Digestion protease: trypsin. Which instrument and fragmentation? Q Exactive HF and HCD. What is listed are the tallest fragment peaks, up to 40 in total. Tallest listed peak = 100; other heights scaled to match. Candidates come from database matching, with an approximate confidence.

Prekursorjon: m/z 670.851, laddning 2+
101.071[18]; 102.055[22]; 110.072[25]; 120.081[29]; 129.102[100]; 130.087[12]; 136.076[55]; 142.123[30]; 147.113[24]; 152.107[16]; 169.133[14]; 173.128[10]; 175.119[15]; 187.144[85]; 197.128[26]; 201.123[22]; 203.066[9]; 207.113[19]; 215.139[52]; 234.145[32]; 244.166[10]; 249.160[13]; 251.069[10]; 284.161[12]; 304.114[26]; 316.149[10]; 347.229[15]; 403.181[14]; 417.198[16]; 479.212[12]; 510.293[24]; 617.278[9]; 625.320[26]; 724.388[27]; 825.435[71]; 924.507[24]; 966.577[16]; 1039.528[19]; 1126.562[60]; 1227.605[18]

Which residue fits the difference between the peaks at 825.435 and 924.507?
For a gap of 99.072, the match is valine (V), with residue mass 99.068.

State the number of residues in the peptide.
Length: 12 residues.

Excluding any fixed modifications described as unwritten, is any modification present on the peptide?
Modifications to report: none.

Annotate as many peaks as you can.
147.113  y(1)
234.145  y(2)
347.229  y(3)
510.293  y(4)
625.320  y(5)
724.388  y(6)
825.435  y(7)
924.507  y(8)
1039.528  y(9)
1126.562  y(10)
1227.605  y(11)
215.139  b(2)
417.198  b(4)
129.102  y(1)-H2O
130.087  y(1)-NH3
197.128  b(2)-H2O
284.161  b(3)-H2O
187.144  a(2)
173.128  internal VT-CO
201.123  internal VT
203.066  internal SD
304.114  internal TSD
316.149  internal DVT
403.181  internal TSDV
479.212  internal TVDY
136.076  immonium Y

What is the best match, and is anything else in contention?
LTSDVTVDYISK
Estimated probability: 0.99

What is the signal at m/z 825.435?
The signal at m/z 825.435 corresponds to y(7), namely the last 7 residues (TVDYISK), charge 1+.